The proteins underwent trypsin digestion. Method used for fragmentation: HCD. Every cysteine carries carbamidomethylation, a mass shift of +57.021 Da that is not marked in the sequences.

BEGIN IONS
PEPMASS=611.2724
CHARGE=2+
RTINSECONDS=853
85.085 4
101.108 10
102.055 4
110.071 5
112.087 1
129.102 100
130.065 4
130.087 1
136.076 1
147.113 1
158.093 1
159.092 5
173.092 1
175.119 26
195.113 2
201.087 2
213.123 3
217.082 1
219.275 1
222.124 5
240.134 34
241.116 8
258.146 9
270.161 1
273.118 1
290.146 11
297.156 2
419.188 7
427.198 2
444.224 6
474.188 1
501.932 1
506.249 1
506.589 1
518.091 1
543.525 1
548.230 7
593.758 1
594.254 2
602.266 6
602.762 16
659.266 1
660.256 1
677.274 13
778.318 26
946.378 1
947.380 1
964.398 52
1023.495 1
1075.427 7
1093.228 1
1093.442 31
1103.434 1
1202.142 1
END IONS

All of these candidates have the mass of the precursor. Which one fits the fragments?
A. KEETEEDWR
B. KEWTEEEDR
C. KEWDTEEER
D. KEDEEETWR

Pick B, KEWTEEEDR.

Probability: 0.99
Peak annotations: 964.40 is y7 | 240.13 is b2-H2O | 1093.44 is y8 | 778.32 is y6 | 175.12 is y1 | 602.76 is precursor-NH3 2+ | 677.27 is y5 | 290.15 is y2 | 101.11 is a1 | 258.15 is b2 | 241.12 is b2-NH3 | 548.23 is y4 | 419.19 is y3 | 1075.43 is y8-H2O | 444.22 is b3 | 602.27 is precursor-H2O 2+ | 159.09 is W immonium | 102.06 is E immonium | 427.20 is b3-NH3 | 659.27 is y5-H2O | 273.12 is y2-NH3 | 947.38 is y7-NH3 | 158.09 is y1-NH3 | 474.19 is y7-NH3 2+ | 112.09 is R-NH3 immonium